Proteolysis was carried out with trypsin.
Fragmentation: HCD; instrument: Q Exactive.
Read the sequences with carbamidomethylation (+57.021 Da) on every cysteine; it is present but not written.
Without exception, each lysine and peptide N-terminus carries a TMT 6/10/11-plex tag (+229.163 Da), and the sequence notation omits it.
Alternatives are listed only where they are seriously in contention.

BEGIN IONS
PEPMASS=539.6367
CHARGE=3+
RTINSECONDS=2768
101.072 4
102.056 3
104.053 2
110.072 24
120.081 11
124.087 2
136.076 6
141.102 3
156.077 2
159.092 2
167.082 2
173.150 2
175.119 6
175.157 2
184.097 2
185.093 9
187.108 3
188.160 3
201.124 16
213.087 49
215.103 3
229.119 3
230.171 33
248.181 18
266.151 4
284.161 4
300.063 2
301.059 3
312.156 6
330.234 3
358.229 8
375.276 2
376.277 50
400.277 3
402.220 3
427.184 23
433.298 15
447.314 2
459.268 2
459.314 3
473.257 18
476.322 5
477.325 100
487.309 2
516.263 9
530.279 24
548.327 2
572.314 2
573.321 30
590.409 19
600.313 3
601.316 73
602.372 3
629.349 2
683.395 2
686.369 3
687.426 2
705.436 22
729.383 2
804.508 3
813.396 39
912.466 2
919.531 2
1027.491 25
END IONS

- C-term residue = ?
  Lysine [K].

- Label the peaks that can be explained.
  376.277  y1
477.325  y2
590.409  y3
705.436  y4
804.508  y5
919.531  y6
358.229  b1
473.257  b2
530.279  b3
601.316  b4
813.396  b6
912.466  b7
1027.491  b8
459.314  y2-H2O
687.426  y4-H2O
330.234  a1
573.321  a4
185.093  internal-PD-CO
187.108  internal-DV-CO
201.124  internal-DI-CO
213.087  internal-PD
215.103  internal-DV
229.119  internal-DI
312.156  internal-PDV
427.184  internal-PDVD
101.072  immonium Q
230.171  tag ion

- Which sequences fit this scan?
    QDGAPDVDITK (99%)

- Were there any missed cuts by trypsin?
  No, none.

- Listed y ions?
  y1, y2, y3, y4, y5 and y6.

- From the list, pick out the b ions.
  b1, b2, b3, b4, b6, b7 and b8.

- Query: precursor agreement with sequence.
  Against the calculated m/z of 539.6347, the error is +3.7 ppm.